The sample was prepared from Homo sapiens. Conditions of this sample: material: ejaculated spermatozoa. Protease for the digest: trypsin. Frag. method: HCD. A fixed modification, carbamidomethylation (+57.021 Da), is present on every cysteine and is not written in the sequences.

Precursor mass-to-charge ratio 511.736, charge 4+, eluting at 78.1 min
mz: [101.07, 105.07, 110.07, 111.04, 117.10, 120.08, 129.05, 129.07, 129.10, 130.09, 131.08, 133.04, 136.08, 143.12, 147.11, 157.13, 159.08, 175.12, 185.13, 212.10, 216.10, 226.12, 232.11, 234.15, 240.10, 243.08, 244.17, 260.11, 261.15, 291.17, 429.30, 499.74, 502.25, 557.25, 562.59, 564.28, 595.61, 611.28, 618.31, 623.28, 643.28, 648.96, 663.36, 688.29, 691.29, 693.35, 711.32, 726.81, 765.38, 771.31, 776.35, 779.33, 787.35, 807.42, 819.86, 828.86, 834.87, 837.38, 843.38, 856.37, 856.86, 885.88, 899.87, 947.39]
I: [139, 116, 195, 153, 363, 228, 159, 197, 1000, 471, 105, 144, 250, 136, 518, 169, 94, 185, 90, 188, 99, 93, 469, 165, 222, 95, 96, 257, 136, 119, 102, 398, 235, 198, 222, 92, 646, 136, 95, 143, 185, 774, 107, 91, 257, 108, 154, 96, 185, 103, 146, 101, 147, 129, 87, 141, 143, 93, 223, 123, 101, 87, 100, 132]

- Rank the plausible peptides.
  VCVSAEREN[Deamidated]RYDCLGSK (firm)

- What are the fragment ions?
  y1 (147.11); y2 (234.15); y3 (291.17); y5 (564.28); y8++ (499.74); y9++ (557.25); y14++ (843.38); y14+++ (562.59); y15+++ (595.61); y16+++ (648.96); b2 (260.11); y1-H2O (129.10); y1-NH3 (130.09); y14-NH3++ (834.87); a2 (232.11); Imm-C(cam) (133.04); Imm-Y (136.08)

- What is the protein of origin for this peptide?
  Outer dense fiber protein 1 (ODF1, Q14990), residues 148 to 164.